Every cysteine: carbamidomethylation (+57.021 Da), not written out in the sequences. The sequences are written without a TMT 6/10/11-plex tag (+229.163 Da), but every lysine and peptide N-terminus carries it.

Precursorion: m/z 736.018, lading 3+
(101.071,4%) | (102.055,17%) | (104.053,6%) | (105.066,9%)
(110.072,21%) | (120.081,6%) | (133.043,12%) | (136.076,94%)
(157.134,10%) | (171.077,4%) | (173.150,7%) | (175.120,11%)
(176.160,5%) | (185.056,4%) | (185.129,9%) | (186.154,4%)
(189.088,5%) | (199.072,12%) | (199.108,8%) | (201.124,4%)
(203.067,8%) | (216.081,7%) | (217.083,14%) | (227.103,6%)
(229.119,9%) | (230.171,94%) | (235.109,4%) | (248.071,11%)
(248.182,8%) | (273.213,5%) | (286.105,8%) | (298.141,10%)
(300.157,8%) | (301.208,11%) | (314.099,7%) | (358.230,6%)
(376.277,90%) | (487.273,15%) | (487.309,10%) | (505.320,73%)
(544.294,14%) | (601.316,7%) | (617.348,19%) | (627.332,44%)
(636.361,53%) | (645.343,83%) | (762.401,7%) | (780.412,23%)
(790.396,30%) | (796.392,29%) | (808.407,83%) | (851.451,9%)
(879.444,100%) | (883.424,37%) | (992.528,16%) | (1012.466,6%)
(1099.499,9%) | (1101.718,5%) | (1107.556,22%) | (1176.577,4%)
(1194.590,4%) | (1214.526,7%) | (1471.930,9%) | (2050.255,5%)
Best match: AGEGTYALDSESCMEK - 0.99
PTMs: only the fixed ones
Formula: C86[13C]8H150N20[15N]2O34S2
Calculated monoisotopic mass: 2205.0335 Da
Share of listed intensity explained: 88%
Backbone bonds with an ion: 15 of 15
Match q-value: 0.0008
Source protein: Pescadillo homolog (PES1, O00541)
Position in protein: 260-275
Fragment assignments:
mz,ion
102.055,Imm-E
104.053,Imm-M
133.043,Imm-C(cam)
136.076,Imm-Y
157.134,int(AL-CO)
185.056,int(DS-H2O)
185.129,int(AL)
189.088,int(SE-CO)
199.072,int(SE-H2O)
201.124,int(LD-CO)
203.067,int(DS)
217.083,int(SE)
229.119,int(LD)
230.171,intact tag
235.109,int(YA)
248.071,int(SC)
273.213,a1
300.157,int(ALD)
301.208,b1
358.230,b2
376.277,y1
487.273,b3
487.309,y2-H2O
505.320,y2
544.294,b4
617.348,a5
627.332,b5-H2O
636.361,y3
645.343,b5
780.412,a6
790.396,b6-H2O
796.392,y4
808.407,b6
851.451,a7
879.444,b7
883.424,y5
992.528,b8
1012.466,y6
1099.499,y7
1107.556,b9
1176.577,b10-H2O
1194.590,b10
1214.526,y8

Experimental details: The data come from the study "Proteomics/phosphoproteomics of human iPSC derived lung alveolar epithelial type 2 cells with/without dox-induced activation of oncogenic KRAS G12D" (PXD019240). The sample was taken from Homo sapiens. The sample: strain: iPSC line with NKX2-1 GFP and SFTPC tdTomato reporters; material: iPSC-derived alveolar epithelial type 2 cells; genotype: doxycycline-inducible KRAS G12D in AAVS1; extract: whole proteome; tmt mix: doxycycline vs vehicle. Proteolytic enzyme: trypsin. Mass spectrometer: Q Exactive HF-X. Charge deconvolution was applied to those fragments whose charge was readable.